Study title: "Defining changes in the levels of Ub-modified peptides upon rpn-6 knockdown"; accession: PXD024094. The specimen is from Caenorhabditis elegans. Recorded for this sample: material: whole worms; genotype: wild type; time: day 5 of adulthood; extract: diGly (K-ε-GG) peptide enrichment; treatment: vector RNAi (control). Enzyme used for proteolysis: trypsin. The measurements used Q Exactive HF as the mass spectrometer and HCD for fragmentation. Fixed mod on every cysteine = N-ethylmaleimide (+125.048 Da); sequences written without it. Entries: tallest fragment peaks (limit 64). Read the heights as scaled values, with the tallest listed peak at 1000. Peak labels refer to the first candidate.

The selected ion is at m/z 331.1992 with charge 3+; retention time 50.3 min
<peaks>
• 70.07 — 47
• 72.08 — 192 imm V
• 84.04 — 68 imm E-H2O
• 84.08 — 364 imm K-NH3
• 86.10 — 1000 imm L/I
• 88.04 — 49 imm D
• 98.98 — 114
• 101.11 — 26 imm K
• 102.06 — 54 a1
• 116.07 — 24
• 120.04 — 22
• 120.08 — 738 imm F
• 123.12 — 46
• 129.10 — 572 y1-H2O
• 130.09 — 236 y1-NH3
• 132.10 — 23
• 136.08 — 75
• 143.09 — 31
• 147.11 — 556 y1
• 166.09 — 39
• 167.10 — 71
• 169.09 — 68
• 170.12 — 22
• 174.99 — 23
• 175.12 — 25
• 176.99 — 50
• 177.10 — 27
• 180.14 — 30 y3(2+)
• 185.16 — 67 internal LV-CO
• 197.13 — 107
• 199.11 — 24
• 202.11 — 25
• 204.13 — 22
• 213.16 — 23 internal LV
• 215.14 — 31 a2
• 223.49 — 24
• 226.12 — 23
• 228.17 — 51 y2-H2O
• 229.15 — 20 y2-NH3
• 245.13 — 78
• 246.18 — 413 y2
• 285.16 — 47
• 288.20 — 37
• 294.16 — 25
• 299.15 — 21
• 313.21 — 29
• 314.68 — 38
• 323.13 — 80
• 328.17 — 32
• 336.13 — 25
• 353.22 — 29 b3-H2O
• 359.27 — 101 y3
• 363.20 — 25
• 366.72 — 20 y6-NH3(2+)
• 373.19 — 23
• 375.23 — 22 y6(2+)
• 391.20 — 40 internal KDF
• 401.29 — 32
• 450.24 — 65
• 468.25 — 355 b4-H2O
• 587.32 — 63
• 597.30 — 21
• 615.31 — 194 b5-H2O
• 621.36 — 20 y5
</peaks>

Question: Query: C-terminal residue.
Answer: Lysine, i.e. K.

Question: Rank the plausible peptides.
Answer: EIKDFLVK
Confidence: 98%

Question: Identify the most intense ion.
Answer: m/z 86.10, ion imm L/I, the immonium ion of leucine or isoleucine.

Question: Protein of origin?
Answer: Large ribosomal subunit protein eL38 (rpl-38, O17570), residues 7 to 14.

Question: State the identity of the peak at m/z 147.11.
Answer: Ion: y1. m/z: 147.11. Corresponds to the last residue (K), charge 1+.

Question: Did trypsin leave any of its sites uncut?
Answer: Uncut after K3; total 1.